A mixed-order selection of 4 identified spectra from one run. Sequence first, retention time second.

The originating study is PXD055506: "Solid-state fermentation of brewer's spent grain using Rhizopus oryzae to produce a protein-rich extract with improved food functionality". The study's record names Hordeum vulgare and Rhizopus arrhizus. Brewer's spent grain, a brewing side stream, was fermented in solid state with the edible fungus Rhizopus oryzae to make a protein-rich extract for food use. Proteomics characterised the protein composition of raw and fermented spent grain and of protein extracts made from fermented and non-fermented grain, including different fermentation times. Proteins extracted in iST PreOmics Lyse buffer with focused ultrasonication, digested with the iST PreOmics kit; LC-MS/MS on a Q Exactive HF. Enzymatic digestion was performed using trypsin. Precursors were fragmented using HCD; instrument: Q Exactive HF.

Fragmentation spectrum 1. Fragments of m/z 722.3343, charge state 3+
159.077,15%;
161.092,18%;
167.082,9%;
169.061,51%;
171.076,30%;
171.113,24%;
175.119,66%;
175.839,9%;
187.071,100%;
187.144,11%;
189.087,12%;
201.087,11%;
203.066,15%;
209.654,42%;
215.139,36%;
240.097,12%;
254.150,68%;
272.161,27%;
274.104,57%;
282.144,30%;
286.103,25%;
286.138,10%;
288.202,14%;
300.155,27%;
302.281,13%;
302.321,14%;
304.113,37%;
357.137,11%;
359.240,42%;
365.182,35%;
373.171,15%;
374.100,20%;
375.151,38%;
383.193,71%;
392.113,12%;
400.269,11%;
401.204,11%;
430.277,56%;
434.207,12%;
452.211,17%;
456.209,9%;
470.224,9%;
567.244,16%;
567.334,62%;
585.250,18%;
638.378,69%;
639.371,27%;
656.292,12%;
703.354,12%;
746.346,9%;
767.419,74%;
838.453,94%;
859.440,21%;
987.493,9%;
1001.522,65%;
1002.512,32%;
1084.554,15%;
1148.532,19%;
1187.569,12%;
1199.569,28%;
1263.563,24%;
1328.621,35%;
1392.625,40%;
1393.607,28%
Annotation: {"175.119": "y1", "288.202": "y2", "359.240": "y3", "430.277": "y4", "567.334": "y5", "638.378": "y6", "767.419": "y7", "838.453": "y8", "1001.522": "y9", "1148.532": "y10", "1263.563": "y11", "1392.625": "y12", "746.346": "y13(2+)", "187.071": "b2", "300.155": "b3", "401.204": "b4", "1084.554": "y10-CH4SO", "1328.621": "y12-CH4SO", "169.061": "b2-H2O", "282.144": "b3-H2O", "383.193": "b4-H2O", "470.224": "b5-H2O", "585.250": "b6-H2O", "656.292": "b7-H2O", "159.077": "a2", "272.161": "a3", "161.092": "internal TS-CO", "171.076": "internal TS-H2O", "171.113": "internal GI", "187.144": "internal IT-CO", "189.087": "internal TS", "201.087": "internal AE", "203.066": "internal SD", "215.139": "internal IT", "274.104": "internal SDA", "286.103": "internal TSD-H2O", "286.138": "internal DAV", "304.113": "internal TSD", "373.171": "internal SDAV", "374.100": "internal EDM(+15.99)-H2O", "375.151": "internal TSDA", "392.113": "internal EDM(+15.99)"}
Rank 1: EGITSDAVEDM(+15.99)YAEAHAAIR (0.99)
Retention time: 30.9 min

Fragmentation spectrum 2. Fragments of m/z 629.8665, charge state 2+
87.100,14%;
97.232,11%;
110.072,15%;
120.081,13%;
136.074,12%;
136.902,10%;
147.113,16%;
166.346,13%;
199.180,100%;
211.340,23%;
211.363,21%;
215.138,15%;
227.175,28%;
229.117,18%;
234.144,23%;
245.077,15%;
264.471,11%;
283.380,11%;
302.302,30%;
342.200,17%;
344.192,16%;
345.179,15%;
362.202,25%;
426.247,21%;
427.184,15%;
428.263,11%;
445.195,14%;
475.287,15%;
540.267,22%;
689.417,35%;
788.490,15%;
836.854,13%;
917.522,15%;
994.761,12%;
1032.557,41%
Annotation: {"147.113": "y1", "234.144": "y2", "362.202": "y3", "475.287": "y4", "689.417": "y6", "788.490": "y7", "917.522": "y8", "1032.557": "y9", "227.175": "b2", "342.200": "b3", "344.192": "y3-H2O", "345.179": "y3-NH3", "199.180": "a2", "215.138": "internal TI", "229.117": "internal LD", "245.077": "internal DE", "445.195": "internal DEVT"}
Rank 1: ILDEVTIIQSK (0.99)
Retention time: 34.2 min

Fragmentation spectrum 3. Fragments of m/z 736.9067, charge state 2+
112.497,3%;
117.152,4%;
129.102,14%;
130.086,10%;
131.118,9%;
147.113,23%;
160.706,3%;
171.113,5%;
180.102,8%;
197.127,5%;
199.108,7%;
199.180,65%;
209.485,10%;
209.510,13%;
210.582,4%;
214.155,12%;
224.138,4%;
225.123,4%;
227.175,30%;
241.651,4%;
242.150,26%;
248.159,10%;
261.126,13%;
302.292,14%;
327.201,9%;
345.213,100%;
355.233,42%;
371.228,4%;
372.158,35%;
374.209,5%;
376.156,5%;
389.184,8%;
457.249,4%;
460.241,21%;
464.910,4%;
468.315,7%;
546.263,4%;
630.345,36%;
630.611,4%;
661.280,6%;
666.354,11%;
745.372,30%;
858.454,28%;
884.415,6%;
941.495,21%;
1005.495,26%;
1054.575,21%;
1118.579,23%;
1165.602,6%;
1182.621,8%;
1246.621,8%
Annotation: {"147.113": "y1", "248.159": "y2", "345.213": "y3", "460.241": "y4", "630.345": "y6", "745.372": "y7", "858.454": "y8", "1005.495": "y9", "1118.579": "y10", "1246.621": "y11", "227.175": "b2", "355.233": "b3", "468.315": "b4", "129.102": "y1-H2O", "130.086": "y1-NH3", "327.201": "y3-H2O", "941.495": "y9-CH4SO", "1054.575": "y10-CH4SO", "199.180": "a2", "171.113": "internal GI", "199.108": "internal PT", "214.155": "internal LQ-CO", "242.150": "internal LQ", "261.126": "internal LM(+15.99)", "374.209": "internal LM(+15.99)L", "376.156": "internal M(+15.99)LD", "389.184": "internal QLM(+15.99)"}
Rank 1: ILQLM(+15.99)LDGIDPTK (0.99)
Retention time: 43.7 min

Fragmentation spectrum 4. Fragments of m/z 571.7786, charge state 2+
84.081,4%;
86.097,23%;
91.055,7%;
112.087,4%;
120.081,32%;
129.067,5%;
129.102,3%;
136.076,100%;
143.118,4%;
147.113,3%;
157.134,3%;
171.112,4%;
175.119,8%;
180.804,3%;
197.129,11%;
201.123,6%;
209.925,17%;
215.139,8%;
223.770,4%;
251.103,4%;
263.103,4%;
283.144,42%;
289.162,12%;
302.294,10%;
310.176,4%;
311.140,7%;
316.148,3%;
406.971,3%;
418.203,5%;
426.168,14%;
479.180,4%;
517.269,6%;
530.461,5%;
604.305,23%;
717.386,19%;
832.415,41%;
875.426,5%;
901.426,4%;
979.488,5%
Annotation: {"175.119": "y1", "289.162": "y2", "418.203": "y3", "517.269": "y4", "604.305": "y5", "717.386": "y6", "832.415": "y7", "979.488": "y8", "311.140": "b2", "426.168": "b3", "283.144": "a2", "201.123": "internal LS", "263.103": "internal FD", "316.148": "internal DLS", "86.097": "L/I immonium", "112.087": "R-NH3 immonium", "120.081": "F immonium", "136.076": "Y immonium"}
Rank 1: YFDLSVENR (0.99)
Retention time: 32.3 min